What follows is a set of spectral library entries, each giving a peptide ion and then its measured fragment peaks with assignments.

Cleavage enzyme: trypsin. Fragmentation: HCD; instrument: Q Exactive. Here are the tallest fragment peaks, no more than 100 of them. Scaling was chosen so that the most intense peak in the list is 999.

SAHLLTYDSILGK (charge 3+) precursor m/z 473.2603
101.07:62
102.06:26
104.05:33
110.07:54 immonium H
115.05:34
120.08:262
127.05:68
129.07:28
129.10:384 y1-18
130.09:28 y1-17
136.08:495 immonium Y
143.12:64
145.06:79
147.11:63 y1
157.06:27
158.09:46
159.11:92 y3^2+
171.11:23
173.06:24
173.13:67
175.12:168
183.15:55
186.12:35 y2-18
187.11:46 y2-17
197.13:28
199.18:43
201.12:44
204.13:188 y2
211.14:26
213.09:67
215.14:29
216.08:25
217.10:25
227.18:35
228.10:749
228.13:69
231.08:110
233.16:32
237.12:31
242.15:26
247.66:40
259.07:33
262.12:78
265.12:53
271.17:35
276.10:305
279.10:34
286.08:22
288.20:103
296.13:90 b3
298.14:40 int. DSI-18
298.18:31
304.10:106
316.15:33 int. DSI
317.22:184 y3
318.18:115
333.16:24
343.21:31
360.16:75
367.68:30
370.71:29
371.20:29
375.20:38
388.11:48
401.29:240
409.22:113 b4
412.19:24
425.21:51
430.30:59 y4
433.14:97
444.22:29
484.27:23
494.31:24 a5
514.37:433
515.26:26
517.24:24
517.33:136 y5
518.24:24
522.30:103 b5
523.22:23
538.29:61
588.27:78
605.34:110 b6-18
614.35:30 y6-18
623.35:94 b6
624.26:131
625.40:62
626.40:23
632.36:184 y6
635.35:186
643.41:999
659.31:33
660.86:25
685.35:24
716.33:136
734.34:34
752.36:86
774.45:57
795.43:58 y7
815.40:32
Chance of being right: 99%

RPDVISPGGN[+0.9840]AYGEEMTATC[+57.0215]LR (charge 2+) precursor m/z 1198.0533
175.12:156 y1
185.09:25 int. SP
203.10:40
221.13:21
249.12:109
253.18:80
254.16:536 b2
262.15:55
267.13:90
332.16:130
350.17:46
369.19:362 b3
396.19:45
414.20:70
433.21:48
451.22:132
468.25:44 b4
581.34:46 b5
598.28:78
608.33:68
616.30:164
668.38:76 b6
741.40:44
787.93:193
852.41:75 y7
865.89:60
866.40:75
879.46:38 b9
897.48:67
906.45:54
934.46:47
937.45:40
959.44:24
975.50:94
976.49:69 b10-18
977.48:42 b10-17
979.47:22
981.45:79 y8
994.49:965 b10
996.49:41
1000.49:23
1012.51:21
1072.53:41
1074.56:24
1136.54:65
1145.04:47
1145.57:85
1152.55:67
1153.03:21
1153.57:52
1157.55:22
1166.05:53
1167.53:37 y10
1168.54:78
1175.56:40
1176.05:66
1176.55:119
1179.58:56
1180.57:119
1183.04:46
1183.57:22
1188.58:83
1189.05:614 prec-18^2+
1189.55:999 prec-17^2+
1201.48:44
1215.64:44
1253.58:243
1256.57:22
1348.62:36
1352.72:46
1401.61:893 y12
1414.66:57 b14
1417.71:53
1477.67:39
1498.63:54 y13-18
1535.77:83
1543.70:60 b15
1554.78:48
1555.77:50
1572.80:276
1575.84:87
1576.82:40
1677.85:46
1720.83:61
1721.85:78
1727.73:76 y16
1777.78:41
1778.82:44
1781.79:21
1811.89:37
1814.78:23 y17
1927.84:59 y18
1930.86:38 b19-17
2017.01:130
2017.99:150
2026.93:215 y19
2027.90:161
2124.91:45 y20-17
2141.95:278 y20
2220.99:22 b21
Chance of being right: 98%